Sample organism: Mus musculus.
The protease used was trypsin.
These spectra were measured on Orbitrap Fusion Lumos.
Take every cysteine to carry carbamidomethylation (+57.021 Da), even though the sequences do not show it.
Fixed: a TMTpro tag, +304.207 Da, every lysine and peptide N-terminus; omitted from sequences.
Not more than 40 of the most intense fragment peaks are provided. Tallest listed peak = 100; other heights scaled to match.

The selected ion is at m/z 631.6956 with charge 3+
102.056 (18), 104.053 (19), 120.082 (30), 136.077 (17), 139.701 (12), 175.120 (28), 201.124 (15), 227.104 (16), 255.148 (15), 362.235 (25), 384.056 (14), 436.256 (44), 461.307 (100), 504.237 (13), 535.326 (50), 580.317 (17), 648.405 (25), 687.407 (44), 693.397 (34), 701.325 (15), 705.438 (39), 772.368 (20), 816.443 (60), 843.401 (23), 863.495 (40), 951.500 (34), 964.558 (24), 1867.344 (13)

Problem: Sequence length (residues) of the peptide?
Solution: Peptide length = 14 residues.

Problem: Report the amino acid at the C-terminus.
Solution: R = arginine.

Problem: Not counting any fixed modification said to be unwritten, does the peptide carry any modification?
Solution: No, none to report.

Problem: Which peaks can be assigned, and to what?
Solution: 175.120 is y1 +R | 580.317 is y4 +EYL | 693.397 is y5 +L | 863.495 is y7 +GL | 964.558 is y8 +T | 362.235 is b1 +G | 461.307 is b2 +V | 687.407 is b4 +PE | 816.443 is b5 +E | 227.104 is int. PE | 102.056 is immonium E | 136.077 is immonium Y

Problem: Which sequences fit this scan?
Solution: GVPEELTGLLEYLR
Assignment confidence: 99%
Looks chimeric with: MVIGMDVAASEFYR (3+), giving 535.326 is b2 | 701.325 is y5 | 705.438 is b4 | 772.368 is y6 | 843.401 is y7 | 951.500 is b6